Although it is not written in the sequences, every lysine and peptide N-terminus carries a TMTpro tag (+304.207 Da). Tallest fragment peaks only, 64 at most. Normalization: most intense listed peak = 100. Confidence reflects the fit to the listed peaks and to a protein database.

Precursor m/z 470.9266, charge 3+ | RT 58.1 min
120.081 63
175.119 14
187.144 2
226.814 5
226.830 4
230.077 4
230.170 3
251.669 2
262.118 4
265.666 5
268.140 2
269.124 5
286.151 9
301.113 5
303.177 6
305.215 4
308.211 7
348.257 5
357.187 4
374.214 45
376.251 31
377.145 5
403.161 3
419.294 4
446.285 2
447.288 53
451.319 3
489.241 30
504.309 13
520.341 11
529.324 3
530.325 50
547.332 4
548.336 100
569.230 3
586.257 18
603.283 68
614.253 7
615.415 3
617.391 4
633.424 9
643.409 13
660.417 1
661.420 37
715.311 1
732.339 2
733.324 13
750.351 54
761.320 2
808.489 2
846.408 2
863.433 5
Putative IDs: {"AATLFNDAQR": "99%"}
Formula: C55[13C]7H100N16[15N]2O19 | Calculated mass: 1409.7588 Da | Precursor mass error: -0.6 ppm | Share of listed intensity explained: 89% | Backbone bonds with an ion: 9 of 9 | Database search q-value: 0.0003 | Neutral mass: 1409.758 Da
Ions assigned:
m/z 120.081: imm(F)
m/z 175.119: y1
m/z 230.077: int ND
m/z 262.118: int FN
m/z 286.151: y2-17
m/z 301.113: int NDA
m/z 303.177: y2
m/z 305.215: intact tag
m/z 348.257: a1
m/z 357.187: y3-17
m/z 374.214: y3
m/z 376.251: b1
m/z 377.145: int FND
m/z 419.294: a2
m/z 447.288: b2
m/z 489.241: y4
m/z 520.341: a3
m/z 530.325: b3-18
m/z 548.336: b3
m/z 586.257: y5-17
m/z 603.283: y5
m/z 633.424: a4
m/z 643.409: b4-18
m/z 661.420: b4
m/z 732.339: y6-18
m/z 733.324: y6-17
m/z 750.351: y6
m/z 808.489: b5
m/z 846.408: y7-17
m/z 863.433: y7

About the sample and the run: Cleaved with trypsin. The instrument in this experiment was Orbitrap Fusion Lumos.